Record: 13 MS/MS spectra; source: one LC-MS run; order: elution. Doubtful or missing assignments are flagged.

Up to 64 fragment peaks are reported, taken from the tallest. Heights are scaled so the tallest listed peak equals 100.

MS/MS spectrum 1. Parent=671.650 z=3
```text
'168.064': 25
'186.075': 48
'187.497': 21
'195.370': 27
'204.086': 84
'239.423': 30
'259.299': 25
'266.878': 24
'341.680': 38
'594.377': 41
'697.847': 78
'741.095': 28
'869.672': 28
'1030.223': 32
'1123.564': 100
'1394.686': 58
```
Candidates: unassigned
Measured neutral mass: 2011.928 Da

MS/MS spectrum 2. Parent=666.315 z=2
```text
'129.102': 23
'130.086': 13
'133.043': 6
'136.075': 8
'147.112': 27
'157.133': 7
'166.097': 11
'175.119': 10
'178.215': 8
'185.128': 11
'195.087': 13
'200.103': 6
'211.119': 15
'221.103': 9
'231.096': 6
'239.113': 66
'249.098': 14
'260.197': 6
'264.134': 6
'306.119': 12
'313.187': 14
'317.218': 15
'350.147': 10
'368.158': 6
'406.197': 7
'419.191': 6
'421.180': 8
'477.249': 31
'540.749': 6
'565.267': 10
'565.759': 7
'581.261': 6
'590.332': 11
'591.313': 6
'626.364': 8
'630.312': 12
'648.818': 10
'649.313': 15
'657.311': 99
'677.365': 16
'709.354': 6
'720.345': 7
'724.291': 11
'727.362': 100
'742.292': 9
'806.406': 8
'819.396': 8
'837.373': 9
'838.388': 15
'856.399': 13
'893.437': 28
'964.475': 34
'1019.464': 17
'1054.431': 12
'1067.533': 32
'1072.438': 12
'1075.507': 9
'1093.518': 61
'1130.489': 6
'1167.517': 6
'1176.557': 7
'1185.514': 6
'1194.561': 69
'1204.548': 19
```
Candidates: {"HTEASESLC[Carbamidomethyl]GLK": 0.99}
Chemical formula: C54H90N16O21S
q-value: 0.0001
Measured neutral mass: 1330.615 Da
Cleavage: one end was not made by the enzyme
Peak annotations: {"y1 +K": 147.112, "y2 +L": 260.197, "y3 +G": 317.218, "y4 +C[Carbamidomethyl]": 477.249, "y5 +L": 590.332, "y6 +S": 677.365, "y7 +E": 806.406, "y8 +S": 893.437, "y9 +A": 964.475, "y10 +E": 1093.518, "y11 +T": 1194.561, "b2 +HT": 239.113, "b3 +E": 368.158, "b7": 742.292, "b10 +LC[Carbamidomethyl]G": 1072.438, "b11 +L": 1185.514, "y1-H2O": 129.102, "y1-NH3": 130.086, "y10-H2O": 1075.507, "y11-H2O": 1176.557, "b2-H2O": 221.103, "b3-H2O": 350.147, "b4-H2O": 421.180, "b7-H2O": 724.291, "b8-H2O": 837.373, "b8-H2O^2": 419.191, "b10-H2O": 1054.431, "b11-H2O": 1167.517, "a2": 211.119, "parent-H2O^2": 657.311, "internal TE": 231.096, "imm(C(cam))": 133.043}

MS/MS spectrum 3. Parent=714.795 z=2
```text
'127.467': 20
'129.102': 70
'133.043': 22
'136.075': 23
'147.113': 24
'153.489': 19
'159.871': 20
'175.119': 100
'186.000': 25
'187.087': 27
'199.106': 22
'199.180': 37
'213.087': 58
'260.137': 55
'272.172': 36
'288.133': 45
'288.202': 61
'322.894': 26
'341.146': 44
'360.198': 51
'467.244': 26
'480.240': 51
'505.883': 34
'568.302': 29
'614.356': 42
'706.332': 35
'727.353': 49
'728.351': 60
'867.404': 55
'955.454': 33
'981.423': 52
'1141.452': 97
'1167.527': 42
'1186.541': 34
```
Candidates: {"TWC[Carbamidomethyl]YDVEDGQR": 0.75}
Measured neutral mass: 1427.575 Da
Peak annotations: {"y1 +R": 175.119, "y3 +GQ": 360.198, "y8": 981.423, "y9 +C[Carbamidomethyl]": 1141.452, "b2 +TW": 288.133, "a2": 260.137, "imm(C(cam))": 133.043, "imm(Y)": 136.075}

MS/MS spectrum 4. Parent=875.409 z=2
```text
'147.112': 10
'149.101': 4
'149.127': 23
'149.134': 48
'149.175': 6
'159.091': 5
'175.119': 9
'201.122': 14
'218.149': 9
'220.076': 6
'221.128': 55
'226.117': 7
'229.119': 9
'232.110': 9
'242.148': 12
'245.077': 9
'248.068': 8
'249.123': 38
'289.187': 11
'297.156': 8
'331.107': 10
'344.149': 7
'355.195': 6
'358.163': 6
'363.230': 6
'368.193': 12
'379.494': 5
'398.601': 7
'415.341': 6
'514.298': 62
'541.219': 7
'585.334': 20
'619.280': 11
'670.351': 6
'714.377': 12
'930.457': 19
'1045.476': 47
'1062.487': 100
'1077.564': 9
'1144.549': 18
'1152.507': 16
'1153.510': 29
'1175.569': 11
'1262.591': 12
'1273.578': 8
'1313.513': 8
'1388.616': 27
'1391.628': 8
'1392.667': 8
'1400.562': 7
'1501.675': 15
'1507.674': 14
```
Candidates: {"TFIDEVDSEEAPQAAK": 0.99}
Chemical formula: C75H116N18O30
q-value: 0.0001
Measured neutral mass: 1748.803 Da
Cleavage: one end was not made by the enzyme
Peak annotations: {"y1 +K": 147.112, "y2 +A": 218.149, "y3 +A": 289.187, "y5 +PQ": 514.298, "y6 +A": 585.334, "y7 +E": 714.377, "y9 +SE": 930.457, "y10 +D": 1045.476, "y11 +V": 1144.549, "y12 +E": 1273.578, "y13 +D": 1388.616, "b2 +TF": 249.123, "y2-NH3": 201.122, "a2": 221.128, "internal PQ": 226.117, "internal ID": 229.119, "internal DE": 245.077, "internal APQ": 297.156, "internal IDE": 358.163, "internal APQA": 368.193}

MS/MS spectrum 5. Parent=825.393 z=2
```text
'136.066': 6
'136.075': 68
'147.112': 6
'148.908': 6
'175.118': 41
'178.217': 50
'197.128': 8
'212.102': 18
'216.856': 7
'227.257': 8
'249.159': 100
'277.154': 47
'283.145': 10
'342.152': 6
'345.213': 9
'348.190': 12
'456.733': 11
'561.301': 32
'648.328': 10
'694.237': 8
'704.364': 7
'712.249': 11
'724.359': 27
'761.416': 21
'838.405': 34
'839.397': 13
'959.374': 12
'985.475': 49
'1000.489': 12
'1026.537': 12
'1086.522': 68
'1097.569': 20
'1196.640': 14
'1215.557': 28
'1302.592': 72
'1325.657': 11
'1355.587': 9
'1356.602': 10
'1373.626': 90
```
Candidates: {"YLASETFNYSAIDR": 0.99}
Chemical formula: C74H108N18O25
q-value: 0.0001
Measured neutral mass: 1648.771 Da
Cleavage: one end was not made by the enzyme
Peak annotations: {"y1 +R": 175.118, "y5": 561.301, "y6 +Y": 724.359, "y7 +N": 838.405, "y8 +F": 985.475, "y9 +T": 1086.522, "y10 +E": 1215.557, "y11 +S": 1302.592, "y12 +A": 1373.626, "b2 +YL": 277.154, "b3 +A": 348.190, "y12-NH3": 1356.602, "a2": 249.159, "imm(Y)": 136.075}

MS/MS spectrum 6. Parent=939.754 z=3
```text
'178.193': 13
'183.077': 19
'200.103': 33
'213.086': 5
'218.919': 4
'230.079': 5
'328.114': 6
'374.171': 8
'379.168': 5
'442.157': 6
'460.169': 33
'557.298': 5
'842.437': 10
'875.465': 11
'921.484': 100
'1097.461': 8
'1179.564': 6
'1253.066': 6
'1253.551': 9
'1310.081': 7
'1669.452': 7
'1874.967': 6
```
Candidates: {"DPC[Carbamidomethyl]QKQAC[Carbamidomethyl]EIQKC[Carbamidomethyl]LQANSYMESK at M+1": 0.40}
Measured neutral mass: 2816.240 Da (M+1 peak)
Peak annotations: {"b2 +DP": 213.086, "b6^2": 379.168}

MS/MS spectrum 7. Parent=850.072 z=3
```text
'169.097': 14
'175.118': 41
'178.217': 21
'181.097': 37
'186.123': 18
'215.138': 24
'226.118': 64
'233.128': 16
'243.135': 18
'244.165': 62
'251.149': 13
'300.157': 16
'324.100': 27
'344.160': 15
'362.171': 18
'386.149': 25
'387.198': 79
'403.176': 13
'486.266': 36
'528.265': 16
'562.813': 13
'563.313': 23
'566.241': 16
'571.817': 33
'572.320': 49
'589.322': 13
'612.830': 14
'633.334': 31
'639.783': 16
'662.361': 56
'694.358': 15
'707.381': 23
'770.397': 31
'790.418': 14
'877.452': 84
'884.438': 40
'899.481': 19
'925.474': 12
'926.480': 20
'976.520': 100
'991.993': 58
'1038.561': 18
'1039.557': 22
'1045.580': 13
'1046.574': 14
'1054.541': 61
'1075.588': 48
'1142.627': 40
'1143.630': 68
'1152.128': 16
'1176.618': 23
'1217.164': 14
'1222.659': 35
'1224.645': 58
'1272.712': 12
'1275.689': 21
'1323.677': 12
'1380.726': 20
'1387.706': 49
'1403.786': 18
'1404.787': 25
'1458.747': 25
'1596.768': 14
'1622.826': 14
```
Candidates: {"YC[Carbamidomethyl]GK[Carbamidomethyl]PYTYAYGLGLNHFVPDR": 0.75}
Measured neutral mass: 2547.194 Da
Peak annotations: {"y1 +R": 175.118, "y3 +PD": 387.198, "y4 +V": 486.266, "y5 +F": 633.334, "y6 +H": 770.397, "y7 +N": 884.438, "y9 +GL": 1054.541, "y11 +GL": 1224.645, "y11^2": 612.830, "y12 +Y": 1387.706, "y12^2": 694.358, "y13 +A": 1458.747, "y17^2": 991.993, "b2 +YC[Carbamidomethyl]": 324.100, "b4 +GK[Carbamidomethyl]": 566.241, "internal PYT-H2O": 344.160, "internal PYT": 362.171, "internal C[Carbamidomethyl]GK[Carbamidomethyl]": 403.176}

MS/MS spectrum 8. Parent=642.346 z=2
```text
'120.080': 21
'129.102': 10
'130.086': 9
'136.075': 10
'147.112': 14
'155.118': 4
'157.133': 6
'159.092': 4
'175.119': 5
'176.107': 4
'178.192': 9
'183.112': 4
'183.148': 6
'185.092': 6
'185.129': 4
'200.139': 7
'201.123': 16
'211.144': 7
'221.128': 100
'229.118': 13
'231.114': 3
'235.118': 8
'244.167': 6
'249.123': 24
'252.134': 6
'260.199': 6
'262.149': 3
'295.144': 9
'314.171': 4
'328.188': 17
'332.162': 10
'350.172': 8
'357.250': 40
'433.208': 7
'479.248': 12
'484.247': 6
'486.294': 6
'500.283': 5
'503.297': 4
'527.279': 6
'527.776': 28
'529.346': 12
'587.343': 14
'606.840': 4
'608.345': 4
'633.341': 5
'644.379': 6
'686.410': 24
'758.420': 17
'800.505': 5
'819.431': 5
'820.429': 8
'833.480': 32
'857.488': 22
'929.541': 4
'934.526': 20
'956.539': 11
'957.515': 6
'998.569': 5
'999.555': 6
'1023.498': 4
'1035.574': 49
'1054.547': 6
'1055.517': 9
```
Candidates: {"TFTTFVTEPLK": 0.99}
Chemical formula: C61H94N12O18
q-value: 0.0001
Measured neutral mass: 1282.677 Da
Cleavage: one end was not made by the enzyme
Peak annotations: {"y1 +K": 147.112, "y2 +L": 260.199, "y3 +P": 357.250, "y4 +E": 486.294, "y5 +T": 587.343, "y6 +V": 686.410, "y7 +F": 833.480, "y8 +T": 934.526, "y9 +T": 1035.574, "b2 +TF": 249.123, "b3 +T": 350.172, "y1-H2O": 129.102, "y1-NH3": 130.086, "b2-H2O": 231.114, "b3-H2O": 332.162, "b4-H2O": 433.208, "a2": 221.128, "parent-H2O^2": 633.341, "internal VT-H2O": 183.112, "internal PL-CO": 183.148, "internal VT": 201.123, "internal PL": 211.144, "imm(F)": 120.080}

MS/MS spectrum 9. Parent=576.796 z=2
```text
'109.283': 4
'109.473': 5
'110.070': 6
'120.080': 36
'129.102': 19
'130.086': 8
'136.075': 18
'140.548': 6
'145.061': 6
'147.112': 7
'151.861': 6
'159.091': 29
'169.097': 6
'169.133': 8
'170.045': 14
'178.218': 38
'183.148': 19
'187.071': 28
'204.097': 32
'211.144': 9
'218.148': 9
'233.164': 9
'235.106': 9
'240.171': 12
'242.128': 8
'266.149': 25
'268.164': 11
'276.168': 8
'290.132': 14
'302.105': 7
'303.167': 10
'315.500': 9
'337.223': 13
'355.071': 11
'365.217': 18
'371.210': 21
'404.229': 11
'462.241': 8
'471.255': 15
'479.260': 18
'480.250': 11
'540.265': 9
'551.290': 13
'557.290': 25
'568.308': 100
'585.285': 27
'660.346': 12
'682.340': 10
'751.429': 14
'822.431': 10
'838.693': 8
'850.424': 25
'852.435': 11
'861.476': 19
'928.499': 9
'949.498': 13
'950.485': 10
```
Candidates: {"WMGPIPPAVNA": 0.55}
Measured neutral mass: 1151.577 Da
Peak annotations: {"y2 +NA": 204.097, "y3 +V": 303.167, "y5 +PA": 471.255, "y6 +P": 568.308, "b5": 585.285, "b6 +P": 682.340, "b8 +PA": 850.424, "b9 +V": 949.498, "y2-NH3": 187.071, "a2": 290.132, "a5": 557.290, "a8": 822.431, "internal PPA": 266.149, "internal GPI": 268.164, "internal GPIP": 365.217, "internal PPAVN": 479.260, "imm(W)": 159.091}

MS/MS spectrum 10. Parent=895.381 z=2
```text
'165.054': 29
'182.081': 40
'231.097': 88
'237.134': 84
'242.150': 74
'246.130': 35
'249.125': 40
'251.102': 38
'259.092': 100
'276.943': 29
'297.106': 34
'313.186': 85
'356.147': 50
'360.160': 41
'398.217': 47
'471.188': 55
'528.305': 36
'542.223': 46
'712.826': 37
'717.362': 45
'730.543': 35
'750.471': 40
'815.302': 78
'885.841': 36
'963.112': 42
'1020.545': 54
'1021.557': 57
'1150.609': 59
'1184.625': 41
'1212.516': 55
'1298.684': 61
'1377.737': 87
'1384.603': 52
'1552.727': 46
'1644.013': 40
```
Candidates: {"EEFTAFLHPEEYDY": 0.90}
Chemical formula: C84H108N16O28
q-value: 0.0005
Measured neutral mass: 1788.747 Da
Cleavage: one end was not made by the enzyme
Peak annotations: {"y1 +Y": 182.081, "y2 +D": 297.106, "y6": 815.302, "y9 +FLH": 1212.516, "y11 +TA": 1384.603, "b2 +EE": 259.092, "a2": 231.097, "internal FLH": 398.217}

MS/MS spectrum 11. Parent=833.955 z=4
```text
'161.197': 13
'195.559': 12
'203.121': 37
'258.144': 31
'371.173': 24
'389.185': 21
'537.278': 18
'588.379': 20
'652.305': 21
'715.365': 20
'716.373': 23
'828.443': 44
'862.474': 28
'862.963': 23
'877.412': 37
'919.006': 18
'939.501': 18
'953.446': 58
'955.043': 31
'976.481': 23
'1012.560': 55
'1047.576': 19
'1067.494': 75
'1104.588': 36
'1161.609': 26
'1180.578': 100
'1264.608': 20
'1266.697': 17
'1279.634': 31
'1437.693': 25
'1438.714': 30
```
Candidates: {"LKETDQILAIN[Deamidated]GQALDQTITHQQAISILQK": 0.65, "LKETDQILAINGQ[Deamidated]ALDQTITHQQAISILQK": 0.10}
The fragments leave the site open.
Measured neutral mass: 3331.791 Da
Peak annotations, taking the likeliest candidate: {"y5": 588.379, "y11": 1266.697, "y15^2": 862.474, "y16^2 +L": 919.006, "y20^2": 1104.588, "b6": 715.365, "b7 +I": 828.443, "b9 +LA": 1012.560, "b16^2": 862.963, "y2-NH3": 258.144}

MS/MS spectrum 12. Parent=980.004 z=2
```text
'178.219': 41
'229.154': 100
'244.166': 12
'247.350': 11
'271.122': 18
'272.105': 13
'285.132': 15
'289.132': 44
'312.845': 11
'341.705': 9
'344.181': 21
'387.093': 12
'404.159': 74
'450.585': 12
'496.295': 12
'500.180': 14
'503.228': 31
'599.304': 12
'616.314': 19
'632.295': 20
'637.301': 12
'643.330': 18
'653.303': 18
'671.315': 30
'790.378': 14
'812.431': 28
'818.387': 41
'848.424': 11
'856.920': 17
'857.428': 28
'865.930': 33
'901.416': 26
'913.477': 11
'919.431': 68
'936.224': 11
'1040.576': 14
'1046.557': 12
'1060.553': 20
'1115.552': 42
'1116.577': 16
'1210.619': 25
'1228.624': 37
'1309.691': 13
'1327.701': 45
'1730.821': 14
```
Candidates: {"EGISFHFTPVLVC[Carbamidomethyl]KDPI": 0.99}
Chemical formula: C91H139N21O25S
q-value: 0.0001
Measured neutral mass: 1957.993 Da
Cleavage: one end was not made by the enzyme
Peak annotations: {"y2 +PI": 229.154, "y3 +D": 344.181, "y5 +C[Carbamidomethyl]K": 632.295, "y9": 1040.576, "b6": 671.315, "b7 +F": 818.387, "b8 +T": 919.431, "b10 +PV": 1115.552, "b11 +L": 1228.624, "b12 +V": 1327.701, "b15^2 +C[Carbamidomethyl]KD": 865.930, "b6-H2O": 653.303, "b8-H2O": 901.416, "b11-H2O": 1210.619, "b12-H2O": 1309.691, "b15-H2O^2": 856.920, "b15-NH3^2": 857.428, "internal FH": 285.132, "internal C[Carbamidomethyl]K": 289.132, "internal C[Carbamidomethyl]KD": 404.159, "internal VC[Carbamidomethyl]KD": 503.228}

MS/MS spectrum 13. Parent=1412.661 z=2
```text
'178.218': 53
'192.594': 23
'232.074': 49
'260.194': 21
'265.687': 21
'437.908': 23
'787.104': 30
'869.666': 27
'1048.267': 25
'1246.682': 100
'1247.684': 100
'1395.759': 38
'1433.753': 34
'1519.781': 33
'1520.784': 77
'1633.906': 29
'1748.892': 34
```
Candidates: {"AC[Carbamidomethyl]IENGASC[Carbamidomethyl]IDISGEPQFLELMQ[Deamidated]LK": 0.50, "AC[Carbamidomethyl]IENGASC[Carbamidomethyl]IDISGEPQ[Deamidated]FLELMQLK": 0.30}
The fragments leave the site open.
Measured neutral mass: 2823.307 Da
Peak annotations, taking the likeliest candidate: {"y2 +LK": 260.194, "y10": 1247.684, "y12 +GE": 1433.753, "y13 +S": 1520.784, "y15 +DI": 1748.892, "b2 +AC[Carbamidomethyl]": 232.074}

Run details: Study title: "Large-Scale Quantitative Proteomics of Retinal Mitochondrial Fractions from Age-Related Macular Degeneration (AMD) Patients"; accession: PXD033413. The sample is from Homo sapiens. Recorded for this sample: material: retinal pigment epithelium, organelle-enriched fraction; clinical group: early AMD (Minnesota Grading System stage 2). Protease: trypsin. Instrument: Orbitrap Fusion Lumos.